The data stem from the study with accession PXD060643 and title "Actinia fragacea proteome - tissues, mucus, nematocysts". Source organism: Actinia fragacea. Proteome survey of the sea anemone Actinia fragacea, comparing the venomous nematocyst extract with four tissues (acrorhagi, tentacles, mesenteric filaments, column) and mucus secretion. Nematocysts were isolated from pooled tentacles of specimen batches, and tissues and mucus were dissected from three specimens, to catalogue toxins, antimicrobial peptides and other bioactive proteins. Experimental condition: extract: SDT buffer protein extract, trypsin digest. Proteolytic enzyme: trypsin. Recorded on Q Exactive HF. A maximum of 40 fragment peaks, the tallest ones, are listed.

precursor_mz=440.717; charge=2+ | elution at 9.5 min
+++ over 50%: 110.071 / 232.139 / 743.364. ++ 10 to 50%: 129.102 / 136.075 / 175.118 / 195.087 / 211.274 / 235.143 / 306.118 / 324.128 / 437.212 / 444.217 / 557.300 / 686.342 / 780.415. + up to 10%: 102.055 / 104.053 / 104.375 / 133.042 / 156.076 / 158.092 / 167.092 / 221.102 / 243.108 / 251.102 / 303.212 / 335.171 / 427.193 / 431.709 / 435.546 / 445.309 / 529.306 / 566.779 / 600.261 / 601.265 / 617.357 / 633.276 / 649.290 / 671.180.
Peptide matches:
  HGELPDGR, 0.99
Modifications: none
Formula: C36H57N13O13
Theoretical neutral mass: 879.4199 Da
Explained intensity: 67%
Bonds covered: 6 of 7
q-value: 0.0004
Fragment matches:
ion	m/z
imm H	110.07
y2	232.14
y7	743.36
b2	195.09
y1	175.12
y5	557.30
b4	437.21
y4	444.22
b3	324.13
b3-H2O	306.12
y6	686.34
b6	649.29
y1-NH3	158.09
y4-NH3	427.19
a2	167.09
imm E	102.06
precursor-H2O++	431.71